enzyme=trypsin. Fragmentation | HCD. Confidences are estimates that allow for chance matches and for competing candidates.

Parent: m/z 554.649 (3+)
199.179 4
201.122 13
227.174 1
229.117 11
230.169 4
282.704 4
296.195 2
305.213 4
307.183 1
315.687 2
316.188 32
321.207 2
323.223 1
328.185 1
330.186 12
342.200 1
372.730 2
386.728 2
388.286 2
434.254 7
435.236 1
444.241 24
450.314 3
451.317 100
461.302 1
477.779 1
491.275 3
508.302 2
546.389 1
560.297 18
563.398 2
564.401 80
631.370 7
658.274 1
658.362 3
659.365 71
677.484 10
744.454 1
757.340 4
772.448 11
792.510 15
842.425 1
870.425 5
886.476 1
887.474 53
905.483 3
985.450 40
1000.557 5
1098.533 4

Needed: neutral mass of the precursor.
1660.925 Da, found by subtracting 1.00728 from the m/z and multiplying the difference by 3.

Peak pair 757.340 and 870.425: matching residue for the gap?
Gap of 113.085 observed, consistent with residue mass 113.084 for leucine or isoleucine (L/I).

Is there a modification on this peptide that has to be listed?
Modified: yes (a TMTpro tag on the N-terminus, phosphorylation on S3 and a TMTpro tag on K9).

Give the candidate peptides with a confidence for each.
1. (+304.21)-EGS(+79.97)VLDILK(+304.21), firm, 99%

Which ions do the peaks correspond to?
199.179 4 int. IL-CO
201.122 13 int. LD-CO
227.174 1 int. IL
229.117 11 int. LD
230.169 4 ?
282.704 4 y(2)^2+
296.195 2 ?
305.213 4 intact tag
307.183 1 ?
315.687 2 ?
316.188 32 ?
321.207 2 ?
323.223 1 ?
328.185 1 int. VLD
330.186 12 ?
342.200 1 int. LDI
372.730 2 ?
386.728 2 ?
388.286 2 ?
434.254 7 b(1)
435.236 1 ?
444.241 24 ?
450.314 3 ?
451.317 100 y(1)
461.302 1 ?
477.779 1 ?
491.275 3 b(2)
508.302 2 ?
546.389 1 y(2)-H2O
560.297 18 b(3)-H3PO4
563.398 2 ?
564.401 80 y(2)
631.370 7 ?
658.274 1 b(3)
658.362 3 ?
659.365 71 b(4)-H3PO4
677.484 10 y(3)
744.454 1 ?
757.340 4 b(4)
772.448 11 b(5)-H3PO4
792.510 15 y(4)
842.425 1 a(5)
870.425 5 b(5)
886.476 1 ?
887.474 53 b(6)-H3PO4
905.483 3 ?
985.450 40 b(6)
1000.557 5 b(7)-H3PO4
1098.533 4 b(7)

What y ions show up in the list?
y1, y2, y3 and y4.

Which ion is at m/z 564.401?
It is y(2) at m/z 564.401: the last 2 residues (LK), charge 1+.